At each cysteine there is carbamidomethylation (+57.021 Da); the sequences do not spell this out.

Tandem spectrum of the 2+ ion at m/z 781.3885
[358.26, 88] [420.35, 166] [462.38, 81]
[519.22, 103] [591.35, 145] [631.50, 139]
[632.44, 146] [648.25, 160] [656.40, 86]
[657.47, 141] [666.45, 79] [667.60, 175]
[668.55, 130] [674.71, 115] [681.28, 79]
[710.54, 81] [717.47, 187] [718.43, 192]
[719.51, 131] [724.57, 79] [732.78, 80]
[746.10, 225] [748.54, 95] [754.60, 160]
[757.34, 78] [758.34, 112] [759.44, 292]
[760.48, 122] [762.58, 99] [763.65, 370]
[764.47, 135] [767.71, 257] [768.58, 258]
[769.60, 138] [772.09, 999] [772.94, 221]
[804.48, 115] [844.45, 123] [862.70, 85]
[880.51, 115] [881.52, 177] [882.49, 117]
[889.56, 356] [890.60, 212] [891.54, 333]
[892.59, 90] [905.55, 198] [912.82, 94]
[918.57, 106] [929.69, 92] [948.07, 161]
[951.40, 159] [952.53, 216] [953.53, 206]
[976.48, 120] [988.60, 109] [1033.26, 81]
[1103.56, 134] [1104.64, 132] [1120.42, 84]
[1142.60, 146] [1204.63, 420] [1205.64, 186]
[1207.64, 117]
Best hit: NSGVTDVIQEVGESK
Probability correct: 99%
Modifications: none
Calculated monoisotopic mass: 1560.7631 Da
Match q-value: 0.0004
Order taken from the database: G3-V4, I8-Q9, G12-K15
Peak identities: b4 358.26, y4 420.35, y5 519.22, y6 648.25, b7-NH3 656.40, y13^2 681.28, y14^2 724.57, y7-NH3 759.44, y7-NH3 M+1 760.48, precursor-H2O^2 772.09, y8 889.56, y8 M+1 890.60, y9 988.60, y10 1103.56, b11 1142.60, y11 1204.63, y11 M+1 1205.64

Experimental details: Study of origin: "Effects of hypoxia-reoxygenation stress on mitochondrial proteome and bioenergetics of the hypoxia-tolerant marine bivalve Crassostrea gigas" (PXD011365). This sample is of Magallana gigas origin. Sample details: material: gill mitochondria; extract: phosphoprotein-enriched mitochondrial proteins. Protease used: trypsin. Frag. method: CID. Fragment m/z values are accurate only to about 0.5.